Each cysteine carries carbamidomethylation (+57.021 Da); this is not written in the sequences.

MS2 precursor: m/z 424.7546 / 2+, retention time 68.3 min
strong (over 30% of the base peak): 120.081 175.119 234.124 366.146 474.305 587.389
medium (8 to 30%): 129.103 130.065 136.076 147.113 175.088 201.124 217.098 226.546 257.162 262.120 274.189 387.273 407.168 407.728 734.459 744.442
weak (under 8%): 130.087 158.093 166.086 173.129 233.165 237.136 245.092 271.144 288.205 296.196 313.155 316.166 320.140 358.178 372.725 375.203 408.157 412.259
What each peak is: y1 = 175.119; y2 = 274.189; y3 = 387.273; y5 = 587.389; y6 = 734.459; b2 = 262.120; y1-NH3 = 158.093; y2-NH3 = 257.162; b2-NH3 = 245.092; a2 = 234.124; int TV-CO = 173.129; int TV = 201.124; imm(F) = 120.081
Possible sequences:
- NFTVLVR (confidence 98%)
Error: +3.6 ppm
Explained intensity: 55%
Bond coverage: 5 of 6
Organism: Fervidobacterium pennivorans
Observed mass: 847.495 Da
Residues whose order the peaks leave open: T3-V4

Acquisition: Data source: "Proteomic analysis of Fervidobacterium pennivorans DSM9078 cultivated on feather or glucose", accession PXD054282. Biological source: Fervidobacterium pennivorans DSM 9078. Sample conditions: strain: DSM 9078; genome: CP003260. Protein cleavage by trypsin. What were the spectra measured on? Orbitrap Exploris 480.